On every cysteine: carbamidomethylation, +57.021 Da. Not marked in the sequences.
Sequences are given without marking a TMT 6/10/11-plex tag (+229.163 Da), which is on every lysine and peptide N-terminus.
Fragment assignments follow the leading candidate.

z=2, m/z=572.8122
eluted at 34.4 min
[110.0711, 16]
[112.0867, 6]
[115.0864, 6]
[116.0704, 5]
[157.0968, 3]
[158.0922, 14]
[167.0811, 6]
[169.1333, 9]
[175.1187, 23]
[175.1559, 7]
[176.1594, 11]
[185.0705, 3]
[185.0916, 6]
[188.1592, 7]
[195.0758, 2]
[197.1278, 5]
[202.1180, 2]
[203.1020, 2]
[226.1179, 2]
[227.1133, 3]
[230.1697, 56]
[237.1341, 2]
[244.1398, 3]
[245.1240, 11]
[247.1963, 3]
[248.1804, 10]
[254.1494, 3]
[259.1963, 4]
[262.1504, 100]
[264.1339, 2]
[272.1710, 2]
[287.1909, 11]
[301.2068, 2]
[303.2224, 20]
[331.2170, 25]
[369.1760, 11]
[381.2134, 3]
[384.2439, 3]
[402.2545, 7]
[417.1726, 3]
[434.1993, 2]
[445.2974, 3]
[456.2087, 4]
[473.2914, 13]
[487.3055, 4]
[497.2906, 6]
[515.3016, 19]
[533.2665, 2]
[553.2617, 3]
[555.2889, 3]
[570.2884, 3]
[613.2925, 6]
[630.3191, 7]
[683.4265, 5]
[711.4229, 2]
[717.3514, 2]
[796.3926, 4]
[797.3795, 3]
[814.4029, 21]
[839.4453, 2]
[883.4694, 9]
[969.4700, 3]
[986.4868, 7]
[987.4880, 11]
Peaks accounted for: y2 (262.1504), cleaved tag (230.1697), b1 (331.2170), y1 (175.1187), y8 (814.4029), a1 (303.2224), b3 (515.3016), y1-NH3 (158.0922), int(PVGD) (369.1760), y2-NH3 (245.1240), b7 (883.4694), int(PV-CO) (169.1333), y6 (630.3191), b3-H2O (497.2906), immonium R-NH3 (112.0867), int(PS) (185.0916), y6-NH3 (613.2925), int(PS-H2O) (167.0811), a5 (683.4265), int(PV) (197.1278), a3 (487.3055), y8-H2O (796.3926), int(PVGDS) (456.2087), int(VG) (157.0968), y2-H2O (244.1398), y8-NH3 (797.3795), int(PSPV) (381.2134), y4-NH3 (417.1726), int(PSPVGD) (553.2617), int(PVG) (254.1494), b5 (711.4229), y4 (434.1993), y7 (717.3514), y5 (533.2665)
Leading candidate: TPSPVGDSR, probability 0.99
Modified residues: only the fixed ones
Calculated mass: 1143.6087 Da
Error: +1.0 ppm
Explained intensity: 72%
Bonds covered: 7 of 8
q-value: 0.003
Source protein: Stromal interaction molecule 1 (STIM1, Q13586)
Position in protein: 626-634
Organism: Homo sapiens
Measured neutral mass: 1143.610 Da
Termini: one end was not made by the enzyme
Residues the ladder does not order: G6-D7

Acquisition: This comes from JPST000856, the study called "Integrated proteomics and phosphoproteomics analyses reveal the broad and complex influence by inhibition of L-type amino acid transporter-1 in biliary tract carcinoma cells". Sample species: Homo sapiens. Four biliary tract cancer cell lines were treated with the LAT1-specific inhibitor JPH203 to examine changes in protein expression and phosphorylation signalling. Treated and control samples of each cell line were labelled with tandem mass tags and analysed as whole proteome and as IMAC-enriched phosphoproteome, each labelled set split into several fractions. Conditions of this sample: strain: KKU-213; material: biliary tract cancer cells; extract: IMAC phosphopeptide enrichment. Digest: trypsin. Run on Q Exactive.